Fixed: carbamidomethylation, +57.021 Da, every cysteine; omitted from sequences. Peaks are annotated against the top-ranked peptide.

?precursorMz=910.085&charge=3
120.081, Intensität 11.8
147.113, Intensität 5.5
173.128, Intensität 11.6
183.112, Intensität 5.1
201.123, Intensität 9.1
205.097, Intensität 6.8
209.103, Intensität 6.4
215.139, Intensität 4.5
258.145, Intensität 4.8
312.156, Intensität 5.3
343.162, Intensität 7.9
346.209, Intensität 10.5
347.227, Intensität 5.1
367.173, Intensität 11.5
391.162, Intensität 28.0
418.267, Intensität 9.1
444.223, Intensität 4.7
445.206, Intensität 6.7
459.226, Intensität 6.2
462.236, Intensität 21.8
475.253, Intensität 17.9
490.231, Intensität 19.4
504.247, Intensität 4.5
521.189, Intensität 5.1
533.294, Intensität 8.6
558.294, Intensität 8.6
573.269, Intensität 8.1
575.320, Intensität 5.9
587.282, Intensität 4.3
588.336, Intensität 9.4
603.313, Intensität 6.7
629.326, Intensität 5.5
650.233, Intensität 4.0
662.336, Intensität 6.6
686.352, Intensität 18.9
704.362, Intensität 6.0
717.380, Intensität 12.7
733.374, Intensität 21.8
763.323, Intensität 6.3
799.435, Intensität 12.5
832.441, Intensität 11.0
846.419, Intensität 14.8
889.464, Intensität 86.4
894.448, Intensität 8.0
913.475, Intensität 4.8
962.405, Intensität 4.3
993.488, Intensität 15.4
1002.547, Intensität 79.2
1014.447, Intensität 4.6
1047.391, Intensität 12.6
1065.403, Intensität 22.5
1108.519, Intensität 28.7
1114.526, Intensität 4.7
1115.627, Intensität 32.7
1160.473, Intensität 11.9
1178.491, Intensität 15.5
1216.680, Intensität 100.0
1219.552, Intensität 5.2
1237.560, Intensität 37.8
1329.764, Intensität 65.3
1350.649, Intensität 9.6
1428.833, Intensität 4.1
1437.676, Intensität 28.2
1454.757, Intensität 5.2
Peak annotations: 147.113 -> y(1) +K | 346.209 -> y(3) +AQ | 475.253 -> y(4) +E | 588.336 -> y(5) +I | 717.380 -> y(6) +E | 846.419 -> y(7) +E | 993.488 -> y(8) +F | 1108.519 -> y(9) +D | 1237.560 -> y(10) +E | 1350.649 -> y(11) +I | 1437.676 -> y(12) +S | 201.123 -> b(2) +LS | 1065.403 -> b(10) | 1178.491 -> b(11) +L | 258.145 -> y(2)-NH3 | 1219.552 -> y(10)-H2O | 183.112 -> b(2)-H2O | 312.156 -> b(3)-H2O | 1047.391 -> b(10)-H2O | 1160.473 -> b(11)-H2O | 173.128 -> a(2) | 521.189 -> internal-EDFE | 120.081 -> imm F
Best candidate: LSEADFDDDGLISIEDFEEIEAQK
Assignment confidence: confident, 99%
Calculated mass: 2727.2287 Da
Backbone bonds with an ion: 14 of 23
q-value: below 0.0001
Neutral mass: 2727.233 Da
Residues the ladder does not order: L1-S2, E3-G10, A22-Q23
Probable co-eluting peptide: FGADVITILGVAEDASIK/2 at m/z 910.00, with 205.097 -> b(2) | 347.227 -> y(3) | 391.162 -> b(4) | 418.267 -> y(4) | 490.231 -> b(5) | 533.294 -> y(5) | 603.313 -> b(6) | 662.336 -> y(6) | 704.362 -> b(7) | 733.374 -> y(7) | 832.441 -> y(8) | 889.464 -> y(9) | 1002.547 -> y(10) | 1115.627 -> y(11) | 1216.680 -> y(12) | 1329.764 -> y(13) | 1428.833 -> y(14)

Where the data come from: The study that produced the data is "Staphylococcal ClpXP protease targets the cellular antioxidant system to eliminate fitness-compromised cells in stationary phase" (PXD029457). In terms of species, the sample is from Staphylococcus aureus. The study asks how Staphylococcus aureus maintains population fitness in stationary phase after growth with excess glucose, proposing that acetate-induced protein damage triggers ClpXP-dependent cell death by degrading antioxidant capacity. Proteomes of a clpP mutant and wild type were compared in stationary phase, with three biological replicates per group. The digest was prepared with trypsin. Instrument | Orbitrap Fusion Lumos.